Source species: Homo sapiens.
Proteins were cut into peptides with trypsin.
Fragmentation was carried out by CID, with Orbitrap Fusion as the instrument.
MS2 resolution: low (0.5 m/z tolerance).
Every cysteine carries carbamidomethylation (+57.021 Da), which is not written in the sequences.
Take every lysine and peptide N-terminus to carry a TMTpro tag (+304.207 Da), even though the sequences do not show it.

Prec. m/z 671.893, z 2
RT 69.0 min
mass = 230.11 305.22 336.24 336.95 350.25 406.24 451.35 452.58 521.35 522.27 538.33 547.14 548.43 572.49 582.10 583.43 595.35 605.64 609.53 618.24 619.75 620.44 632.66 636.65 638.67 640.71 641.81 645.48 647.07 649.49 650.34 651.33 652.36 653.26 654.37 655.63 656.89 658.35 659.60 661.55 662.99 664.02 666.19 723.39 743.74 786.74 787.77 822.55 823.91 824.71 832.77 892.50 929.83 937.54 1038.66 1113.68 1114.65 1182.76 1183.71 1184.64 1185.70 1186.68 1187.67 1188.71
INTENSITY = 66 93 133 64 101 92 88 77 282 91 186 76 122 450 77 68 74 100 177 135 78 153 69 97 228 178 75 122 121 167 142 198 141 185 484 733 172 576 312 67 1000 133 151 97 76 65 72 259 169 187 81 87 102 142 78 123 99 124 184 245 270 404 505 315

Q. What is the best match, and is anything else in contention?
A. TDVNASK
Match confidence: 99%
Competing matches: -

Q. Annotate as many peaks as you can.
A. 406.24 b1 | 451.35 y1 | 521.35 b2 | 522.27 b2 13C | 538.33 y2 | 609.53 y3 | 620.44 b3 | 662.99 prec-H2O^2 | 723.39 y4 | 822.55 y5 | 892.50 b6 | 937.54 y6

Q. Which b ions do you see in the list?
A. b1, b2, b3 and b6.

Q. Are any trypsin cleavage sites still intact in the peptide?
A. No.